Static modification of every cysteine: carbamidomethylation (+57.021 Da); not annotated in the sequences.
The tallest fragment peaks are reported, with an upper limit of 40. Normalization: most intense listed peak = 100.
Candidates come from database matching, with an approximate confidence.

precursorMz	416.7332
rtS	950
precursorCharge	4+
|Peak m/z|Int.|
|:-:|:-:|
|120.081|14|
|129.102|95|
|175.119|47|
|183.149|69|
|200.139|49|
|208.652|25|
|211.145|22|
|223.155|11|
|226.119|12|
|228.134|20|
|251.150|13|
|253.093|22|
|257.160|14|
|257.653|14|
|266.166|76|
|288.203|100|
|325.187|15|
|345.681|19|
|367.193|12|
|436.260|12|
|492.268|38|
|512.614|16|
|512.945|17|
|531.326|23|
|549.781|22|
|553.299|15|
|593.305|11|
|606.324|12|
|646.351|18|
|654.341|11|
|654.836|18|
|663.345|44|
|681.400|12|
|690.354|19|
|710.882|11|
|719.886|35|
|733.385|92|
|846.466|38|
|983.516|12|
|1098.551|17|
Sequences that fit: no peptide assigned
Observed mass: 1662.904 Da

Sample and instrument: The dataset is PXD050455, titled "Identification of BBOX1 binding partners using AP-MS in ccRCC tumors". Taxon: Homo sapiens. Tumor lysates were ultracentrifuged and about 60 mg protein was immunoprecipitated with HA-agarose. Eluates in 8M urea were TCA-precipitated, reduced, alkylated, trypsin-digested and C18-desalted. Technical duplicates were run on Easy nLC 1200 with Q Exactive HF. The sample: material: cell-derived xenograft tumor; extract: HA-agarose immunoprecipitate, tryptic digest. The digest was prepared with trypsin. Fragmentation by HCD; spectra measured on Q Exactive HF.